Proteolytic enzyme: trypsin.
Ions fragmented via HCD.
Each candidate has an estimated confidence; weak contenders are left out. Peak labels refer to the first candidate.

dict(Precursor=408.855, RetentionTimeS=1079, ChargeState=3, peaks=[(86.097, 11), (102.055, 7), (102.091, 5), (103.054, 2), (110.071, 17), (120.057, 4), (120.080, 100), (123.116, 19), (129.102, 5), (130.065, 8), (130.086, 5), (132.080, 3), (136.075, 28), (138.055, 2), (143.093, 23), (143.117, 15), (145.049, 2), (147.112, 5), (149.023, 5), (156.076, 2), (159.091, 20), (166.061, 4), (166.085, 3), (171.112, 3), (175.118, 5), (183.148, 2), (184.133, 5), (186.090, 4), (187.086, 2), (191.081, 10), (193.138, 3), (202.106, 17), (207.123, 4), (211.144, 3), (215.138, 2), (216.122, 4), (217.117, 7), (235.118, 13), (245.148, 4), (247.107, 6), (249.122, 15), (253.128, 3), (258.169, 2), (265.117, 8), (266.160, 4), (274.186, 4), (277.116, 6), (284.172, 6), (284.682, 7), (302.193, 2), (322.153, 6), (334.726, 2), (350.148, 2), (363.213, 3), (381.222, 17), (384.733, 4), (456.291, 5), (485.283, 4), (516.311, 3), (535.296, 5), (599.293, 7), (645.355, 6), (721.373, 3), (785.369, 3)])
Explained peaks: 147.112 (y_1) | 284.172 (y_2) | 381.222 (y_3) | 599.293 (y_5) | 785.369 (y_6) | 277.116 (b_2) | 129.102 (y_1-H2O) | 130.086 (y_1-NH3) | 266.160 (y_2-H2O) | 363.213 (y_3-H2O) | 535.296 (y_5-CH4SO) | 721.373 (y_6-CH4SO) | 249.122 (a_2) | 207.123 (int. PH-CO) | 235.118 (int. PH) | 322.153 (int. YW-CO) | 350.148 (int. YW) | 102.055 (immonium E) | 110.071 (immonium H) | 120.080 (immonium F) | 136.075 (immonium Y) | 159.091 (immonium W)
Leading candidate: FEYWAM[Oxidation]PHK
Estimated confidence: 99%
Modifications: oxidation on M6; Elemental formula: C59H77N13O14S; Backbone bonds with an ion: 6 of 8; Measured neutral mass: 1223.543 Da